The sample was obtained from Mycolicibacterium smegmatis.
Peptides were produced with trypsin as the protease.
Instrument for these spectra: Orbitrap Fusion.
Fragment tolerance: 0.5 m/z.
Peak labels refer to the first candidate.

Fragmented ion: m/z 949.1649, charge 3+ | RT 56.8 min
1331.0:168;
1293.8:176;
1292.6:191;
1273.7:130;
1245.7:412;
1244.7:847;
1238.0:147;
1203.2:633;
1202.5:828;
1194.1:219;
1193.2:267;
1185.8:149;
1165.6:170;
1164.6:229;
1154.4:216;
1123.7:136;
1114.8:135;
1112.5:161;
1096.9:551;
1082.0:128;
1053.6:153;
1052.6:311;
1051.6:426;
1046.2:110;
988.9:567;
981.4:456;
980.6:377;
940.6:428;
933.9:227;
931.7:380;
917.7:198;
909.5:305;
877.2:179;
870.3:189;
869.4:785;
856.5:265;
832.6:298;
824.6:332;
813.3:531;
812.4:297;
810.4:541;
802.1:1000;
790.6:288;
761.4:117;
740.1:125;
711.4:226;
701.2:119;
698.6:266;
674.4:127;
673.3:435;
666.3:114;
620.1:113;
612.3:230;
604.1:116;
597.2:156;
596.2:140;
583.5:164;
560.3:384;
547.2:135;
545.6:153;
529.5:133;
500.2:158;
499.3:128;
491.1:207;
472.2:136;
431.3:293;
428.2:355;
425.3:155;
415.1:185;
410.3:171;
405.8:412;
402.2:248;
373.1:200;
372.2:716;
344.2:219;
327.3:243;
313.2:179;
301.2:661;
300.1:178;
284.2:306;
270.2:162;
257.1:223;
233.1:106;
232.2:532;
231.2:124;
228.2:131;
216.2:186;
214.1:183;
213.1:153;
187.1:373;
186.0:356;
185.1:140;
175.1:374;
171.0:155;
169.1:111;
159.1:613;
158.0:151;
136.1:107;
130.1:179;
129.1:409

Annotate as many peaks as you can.
* 802.1 = y22+++
* 1202.5 = y22++
* 372.2 = b4+
* 301.2 = b3+
* 159.1 = a2+
* 988.9 = y18++
* 810.4 = y6+
* 673.3 = y5+
* 1051.6 = y9+
* 405.8 = y6++
* 560.3 = y4+
* 980.6 = y8+
* 175.1 = y1+
* 187.1 = b2+
* 284.2 = b3-NH3+
* 909.5 = y7+
* 832.6 = b17-H2O++
* 431.3 = y3+
* 790.6 = y14++
* 1164.6 = y10+
* 344.2 = a4+
* 373.1 = b4+ isotope
* 1292.6 = y11+
* 216.2 = y3++
* 1293.8 = y11+ isotope
* 1165.6 = y10+ isotope
* 425.3 = b5-H2O+
* 1273.7 = y24++
* 674.4 = y5+ isotope
* 169.1 = b2-H2O+

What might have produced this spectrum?
SVNAAPDSKPSVIGETQLAAVHIEQQR
Certainty: very high

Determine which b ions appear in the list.
b2, b3 and b4.

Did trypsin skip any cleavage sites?
No site was missed.